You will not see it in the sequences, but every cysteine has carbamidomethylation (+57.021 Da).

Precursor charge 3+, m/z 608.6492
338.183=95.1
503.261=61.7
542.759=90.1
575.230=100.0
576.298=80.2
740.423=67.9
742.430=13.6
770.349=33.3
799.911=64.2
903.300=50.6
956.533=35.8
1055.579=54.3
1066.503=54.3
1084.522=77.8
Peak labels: 338.183 y2, 542.759 y9^2+, 1084.522 y9, 740.423 b8, 1055.579 b11, 1066.503 y9-H2O
Likeliest peptide: GAVDGIKVPFAETNSYR - toss-up, 60%; other - toss-up, 40%
Measured neutral mass: 1822.926 Da

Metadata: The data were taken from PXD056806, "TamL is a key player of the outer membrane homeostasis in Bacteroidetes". Taxon: Flavobacterium johnsoniae. Recorded for this sample: medium: CYE medium. Protein digestion was performed with trypsin. The experiment used timsTOF Pro as its mass spectrometer.